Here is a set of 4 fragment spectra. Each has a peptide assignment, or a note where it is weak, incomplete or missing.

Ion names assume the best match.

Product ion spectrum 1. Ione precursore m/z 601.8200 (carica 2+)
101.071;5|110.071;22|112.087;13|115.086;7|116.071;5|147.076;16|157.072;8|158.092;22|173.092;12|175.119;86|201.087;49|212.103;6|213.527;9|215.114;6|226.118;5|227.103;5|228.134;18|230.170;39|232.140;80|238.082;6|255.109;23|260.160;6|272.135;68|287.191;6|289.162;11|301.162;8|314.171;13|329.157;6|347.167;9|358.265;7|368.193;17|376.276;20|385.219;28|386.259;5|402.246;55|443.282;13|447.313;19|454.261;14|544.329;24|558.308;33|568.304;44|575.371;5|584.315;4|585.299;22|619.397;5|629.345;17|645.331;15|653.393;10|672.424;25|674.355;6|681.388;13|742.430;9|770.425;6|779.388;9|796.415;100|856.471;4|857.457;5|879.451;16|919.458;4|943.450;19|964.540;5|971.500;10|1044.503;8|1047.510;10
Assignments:
ion	m/z
y_1	175.119
y_2	232.140
y_3	347.167
y_6	645.331
b_1	287.191
b_2	386.259
b_3	443.282
b_4	558.308
b_5	629.345
b_6	742.430
b_7	856.471
b_8	971.500
y_1-NH3	158.092
y_2-NH3	215.114
y_3-H2O	329.157
a_2	358.265
imm(R-NH3)	112.087
intact tag	230.170
Putative IDs:
#1 (tmt)-GVGDAINN(deam)GR - 98%
Calculated monoisotopic mass: 1201.6254 Da | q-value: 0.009

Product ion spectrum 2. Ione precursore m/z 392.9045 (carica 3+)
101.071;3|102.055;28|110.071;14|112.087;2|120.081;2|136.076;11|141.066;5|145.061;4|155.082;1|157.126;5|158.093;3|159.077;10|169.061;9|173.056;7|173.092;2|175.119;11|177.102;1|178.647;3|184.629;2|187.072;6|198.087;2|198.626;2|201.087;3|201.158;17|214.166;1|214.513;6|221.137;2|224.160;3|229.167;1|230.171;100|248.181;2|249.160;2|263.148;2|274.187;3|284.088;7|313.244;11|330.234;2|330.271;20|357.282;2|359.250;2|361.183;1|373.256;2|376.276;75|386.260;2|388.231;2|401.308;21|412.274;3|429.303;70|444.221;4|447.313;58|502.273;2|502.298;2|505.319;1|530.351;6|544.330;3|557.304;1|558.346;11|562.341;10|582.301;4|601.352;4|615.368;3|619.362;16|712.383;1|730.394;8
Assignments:
ion	m/z
y_1	376.276
y_2	447.313
y_2++	224.160
y_3	562.341
y_4	619.362
b_2	429.303
b_3	558.346
b_4	615.368
b_5	730.394
y_1-NH3	359.250
y_3-H2O	544.330
y_4-H2O	601.352
b_2-NH3	412.274
b_5-H2O	712.383
a_1	330.271
a_2	401.308
a_3	530.351
int GD-CO	145.061
int EG-CO	159.077
int EG-H2O	169.061
int GD	173.056
int AE-CO	173.092
int EG	187.072
int AE	201.087
imm(E)	102.055
intact tag	230.171
Putative IDs:
#1 K(tmt)AEGDAK(tmt) - 50%
#2 (tmt)-KAEGDAK(tmt) - 20%
#3 something else - 30%
These differ only in where the modification sits.

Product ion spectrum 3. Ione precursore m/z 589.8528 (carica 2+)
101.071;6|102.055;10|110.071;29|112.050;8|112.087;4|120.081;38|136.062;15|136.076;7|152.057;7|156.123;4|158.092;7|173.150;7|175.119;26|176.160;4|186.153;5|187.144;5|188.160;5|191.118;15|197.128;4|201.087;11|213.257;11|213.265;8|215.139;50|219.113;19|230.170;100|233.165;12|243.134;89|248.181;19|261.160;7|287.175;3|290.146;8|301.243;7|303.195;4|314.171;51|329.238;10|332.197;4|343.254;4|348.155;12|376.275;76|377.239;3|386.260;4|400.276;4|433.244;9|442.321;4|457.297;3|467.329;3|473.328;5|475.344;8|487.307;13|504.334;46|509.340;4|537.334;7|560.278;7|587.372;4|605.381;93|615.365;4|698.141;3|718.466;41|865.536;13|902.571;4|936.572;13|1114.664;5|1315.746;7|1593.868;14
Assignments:
ion	m/z
y_1	376.275
y_2	504.334
y_3	605.381
y_4	718.466
y_5	865.536
y_6	936.572
b_2	243.134
b_3	314.171
y_2-NH3	487.307
y_3-H2O	587.372
a_2	215.139
int AF-CO	191.118
int EA	201.087
int AF	219.113
int FL-CO	233.165
int FL	261.160
int AFL	332.197
int EAF	348.155
int AFLT	433.244
imm(Q)	101.071
imm(E)	102.055
imm(F)	120.081
intact tag	230.170
Putative IDs:
#1 LEAFLTQK(tmt) - 99%
Calculated monoisotopic mass: 1177.6910 Da | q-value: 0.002

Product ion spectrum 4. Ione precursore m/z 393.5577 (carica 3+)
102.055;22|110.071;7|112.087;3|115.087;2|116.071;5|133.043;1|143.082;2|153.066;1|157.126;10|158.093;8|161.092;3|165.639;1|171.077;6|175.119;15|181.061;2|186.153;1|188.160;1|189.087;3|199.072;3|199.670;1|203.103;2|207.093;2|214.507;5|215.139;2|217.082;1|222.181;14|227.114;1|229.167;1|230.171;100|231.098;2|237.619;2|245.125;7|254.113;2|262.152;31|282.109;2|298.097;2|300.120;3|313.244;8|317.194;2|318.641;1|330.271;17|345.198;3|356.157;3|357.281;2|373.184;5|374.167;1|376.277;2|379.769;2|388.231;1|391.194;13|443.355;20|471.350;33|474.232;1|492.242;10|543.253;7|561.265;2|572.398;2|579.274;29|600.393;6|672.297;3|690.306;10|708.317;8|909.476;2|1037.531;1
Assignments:
ion	m/z
y_1	175.119
y_2	262.152
y_3	391.194
y_4	492.242
y_5	579.274
y_6	708.317
b_2	471.350
b_3	600.393
y_1-NH3	158.093
y_2-NH3	245.125
y_3-H2O	373.184
y_3-NH3	374.167
y_4-H2O	474.232
y_4-H2O++	237.619
y_5-H2O	561.265
y_6-H2O	690.306
a_1	330.271
a_2	443.355
a_3	572.398
int ST-CO	161.092
int ST-H2O	171.077
int ST	189.087
int ES-H2O	199.072
int TE-CO	203.103
int ES	217.082
int TE	231.098
imm(E)	102.055
imm(R-NH3)	112.087
intact tag	230.171
Putative IDs:
#1 K(tmt)LESTESR - 85%
#2 (tmt)-KLESTESR - 15%
These differ only in where the modification sits.
Calculated monoisotopic mass: 1177.6506 Da | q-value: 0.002

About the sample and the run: Origin (species): Homo sapiens. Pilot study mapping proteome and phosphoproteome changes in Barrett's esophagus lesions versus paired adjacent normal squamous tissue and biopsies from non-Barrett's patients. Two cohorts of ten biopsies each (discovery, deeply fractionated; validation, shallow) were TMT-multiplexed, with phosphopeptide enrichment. Protein cleavage by trypsin. The data come from Q Exactive HF-X. Fragment peaks have been charge-reduced to 1+ wherever their charge could be determined.